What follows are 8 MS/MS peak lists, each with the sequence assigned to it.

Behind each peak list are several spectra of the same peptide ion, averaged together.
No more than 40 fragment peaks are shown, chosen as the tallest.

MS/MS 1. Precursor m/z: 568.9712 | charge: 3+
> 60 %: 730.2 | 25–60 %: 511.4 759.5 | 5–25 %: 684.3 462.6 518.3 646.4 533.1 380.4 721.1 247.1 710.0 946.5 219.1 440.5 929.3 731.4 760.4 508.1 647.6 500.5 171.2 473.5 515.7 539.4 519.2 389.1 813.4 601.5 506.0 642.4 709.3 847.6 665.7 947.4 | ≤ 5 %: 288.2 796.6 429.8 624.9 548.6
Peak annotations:
y2	288.2
y4	518.3
y5	646.4
y6	759.5
y6++	380.4
y7++	429.8
y8++	511.4
y10++	624.9
y12++	730.2
b2	247.1
b6	684.3
b8	946.5
b12++	709.3
y12-H2O++	721.1
a2	219.1
y4 isotope	519.2
y5 isotope	647.6
y6 isotope	760.4
b8 isotope	947.4
Putative IDs:
* DMPLLNYVIQETLR (firm, 99%)
Modifications: none
Species: Schizosaccharomyces pombe
Order not shown by the fragments: D1-M2, P3-L4, L5-N6, E11-T12, L13-R14

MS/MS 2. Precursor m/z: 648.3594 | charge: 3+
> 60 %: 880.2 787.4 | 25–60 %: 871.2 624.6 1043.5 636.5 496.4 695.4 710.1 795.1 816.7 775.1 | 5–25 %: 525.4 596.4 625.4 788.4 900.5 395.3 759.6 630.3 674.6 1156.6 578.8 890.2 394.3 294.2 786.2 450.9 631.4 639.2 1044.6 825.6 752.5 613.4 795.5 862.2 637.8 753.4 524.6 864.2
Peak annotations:
y2	294.2
y3	395.3
y4	496.4
y6	787.4
y6++	394.3
y7	900.5
y7++	450.9
y12++	674.6
y13++	710.1
y14++	759.6
y15++	795.1
y17++	880.2
b6	525.4
b8	695.4
b9	752.5
b12	1043.5
b13	1156.6
b13++	578.8
b16++	775.1
b17++	825.6
y17-H2O++	871.2
b17-H2O++	816.7
b18-H2O++	890.2
b7 or y10++	596.4
y5 or y11++	624.6
y6 isotope	788.4
b12 isotope	1044.6
Putative IDs:
* AIGLAVAVGSGFIYQTTFK (firm, 99%)
Modifications: none
Species: Schizosaccharomyces pombe
Order not shown by the fragments: A1-I2, G3-L4, S10-F12, Y14-Q15, F18-K19

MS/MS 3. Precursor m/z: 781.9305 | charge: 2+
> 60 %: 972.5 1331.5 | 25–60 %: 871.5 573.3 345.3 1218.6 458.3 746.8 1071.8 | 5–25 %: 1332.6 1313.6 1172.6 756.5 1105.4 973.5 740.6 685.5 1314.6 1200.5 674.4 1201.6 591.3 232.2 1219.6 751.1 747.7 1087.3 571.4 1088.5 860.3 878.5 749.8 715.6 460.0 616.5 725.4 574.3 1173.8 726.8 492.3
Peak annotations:
y2	232.2
y3	345.3
y4	458.3
y5	571.4
y6	685.5
y7	756.5
y8	871.5
y9	972.5
y10	1071.8
y11	1172.6
y13++	725.4
b5	492.3
b6	591.3
b9	878.5
b11	1105.4
b12	1218.6
b13	1331.5
b6-H2O	573.3
b7-H2O	674.4
b9-H2O	860.3
b12-H2O	1200.5
b13-H2O	1313.6
b6-H2O isotope	574.3
y9 isotope	973.5
b12 isotope	1219.6
b13-H2O isotope	1314.6
b13 isotope	1332.6
Putative IDs:
* GGYLTVTDANLLLGR (firm, 99%)
Modifications: none
Species: Schizosaccharomyces pombe
Order not shown by the fragments: Y3-L4, G14-R15

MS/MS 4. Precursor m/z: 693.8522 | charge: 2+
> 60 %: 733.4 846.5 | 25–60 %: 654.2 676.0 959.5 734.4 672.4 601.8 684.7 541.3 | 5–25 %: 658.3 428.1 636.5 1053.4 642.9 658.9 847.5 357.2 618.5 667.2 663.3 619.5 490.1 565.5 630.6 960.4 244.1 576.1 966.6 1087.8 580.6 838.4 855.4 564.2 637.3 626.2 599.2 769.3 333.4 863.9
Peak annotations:
y4	490.1
y5	618.5
y6	733.4
y7	846.5
y8	959.5
y10	1087.8
y11++	601.8
b4	357.2
b5	428.1
b6	541.3
b7	654.2
b8	769.3
b7-H2O	636.5
b10-H2O	966.6
parent-H2O++	684.7
y6 isotope	734.4
y7 isotope	847.5
y8 isotope	960.4
Putative IDs:
* IADGALIDQSNNR (firm, 99%)
Modifications: none
Species: Schizosaccharomyces pombe
Order not shown by the fragments: I1-A2, S10-R13

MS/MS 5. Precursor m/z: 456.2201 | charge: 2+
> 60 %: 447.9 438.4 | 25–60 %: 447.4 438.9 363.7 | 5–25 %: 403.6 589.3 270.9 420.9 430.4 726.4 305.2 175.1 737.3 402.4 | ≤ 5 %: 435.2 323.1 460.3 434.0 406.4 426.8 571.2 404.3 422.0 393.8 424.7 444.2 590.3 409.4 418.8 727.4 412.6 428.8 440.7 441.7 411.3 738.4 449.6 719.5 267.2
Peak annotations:
y1	175.1
y4	460.3
y5	589.3
y6	726.4
y6++	363.7
y7++	420.9
b3	323.1
b7	737.3
y5-H2O	571.2
b3-H2O	305.2
b4-NH3	435.2
parent-H2O++	447.4
y5 isotope	590.3
y6 isotope	727.4
b7 isotope	738.4
Putative IDs:
* ANHEGIDR (firm, 99%)
Modifications: none
Species: Schizosaccharomyces pombe
Order not shown by the fragments: G5-D7

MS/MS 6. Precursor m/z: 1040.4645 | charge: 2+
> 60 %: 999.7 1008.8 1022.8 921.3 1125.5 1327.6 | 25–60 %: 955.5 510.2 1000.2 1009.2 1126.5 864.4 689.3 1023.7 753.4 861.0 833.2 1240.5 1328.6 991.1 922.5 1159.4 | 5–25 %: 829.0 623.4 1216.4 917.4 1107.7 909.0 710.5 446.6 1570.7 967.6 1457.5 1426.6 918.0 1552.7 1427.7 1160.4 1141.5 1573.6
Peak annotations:
y4	510.2
y5	623.4
y6	710.5
y8	864.4
y9	921.3
y11	1125.5
y12	1240.5
y13	1327.6
y14	1426.6
y15	1573.6
y16++	861.0
y17++	917.4
b6	753.4
b8	955.5
b10	1159.4
b11	1216.4
b14	1457.5
b15	1570.7
b10-H2O	1141.5
b15-H2O	1552.7
y11 isotope	1126.5
b10 isotope	1160.4
y13 isotope	1328.6
y14 isotope	1427.7
Putative IDs:
* FVIM(+15.99)M(+15.99)VSDGM(+15.99)GPGSLSM(+15.99)TR (firm, 99%)
Modifications: oxidation on M4, oxidation on M5, oxidation on M10 and oxidation on M17
Species: Schizosaccharomyces pombe
Order not shown by the fragments: F1-V2, G9-M10, P12-G13, S16-R19

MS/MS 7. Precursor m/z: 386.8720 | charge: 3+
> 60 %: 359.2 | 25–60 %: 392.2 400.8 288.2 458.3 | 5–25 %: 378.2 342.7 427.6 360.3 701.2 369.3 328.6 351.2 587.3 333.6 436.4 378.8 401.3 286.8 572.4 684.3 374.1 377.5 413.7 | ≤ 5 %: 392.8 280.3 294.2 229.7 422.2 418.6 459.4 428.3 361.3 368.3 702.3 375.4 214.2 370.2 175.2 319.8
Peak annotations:
y1	175.2
y2	288.2
y3	359.2
y4	458.3
y4++	229.7
y5	572.4
y5++	286.8
b6	587.3
b6++	294.2
b7	701.2
b7++	351.2
b8++	400.8
b9++	436.4
b5-H2O	422.2
b7-NH3	684.3
y4 isotope	459.4
b7 isotope	702.3
Putative IDs:
* GGHTSFNVALR (firm, 99%)
Modifications: none
Species: Schizosaccharomyces pombe
Order not shown by the fragments: G1-F6

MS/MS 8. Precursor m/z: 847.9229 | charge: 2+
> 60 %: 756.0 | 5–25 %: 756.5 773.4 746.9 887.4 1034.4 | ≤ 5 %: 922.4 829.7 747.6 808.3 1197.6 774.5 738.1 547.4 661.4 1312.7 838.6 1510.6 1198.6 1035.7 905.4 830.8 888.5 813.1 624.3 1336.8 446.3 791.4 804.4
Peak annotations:
y4	446.3
y7	773.4
y8	887.4
y9	1034.4
y10	1197.6
y13++	756.0
b7	808.3
b8	922.4
y13-H2O++	746.9
y7 isotope	774.5
y8 isotope	888.5
y10 isotope	1198.6
Putative IDs:
* AIPTDYFNPETGTLR (firm, 99%)
Modifications: none
Species: Schizosaccharomyces pombe
Order not shown by the fragments: A1-I2, P3-D5, P9-T11, G12-R15

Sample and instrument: The specimen is from Schizosaccharomyces pombe. Acquired with CID fragmentation. The fragment scans are low resolution (about ±0.5 m/z).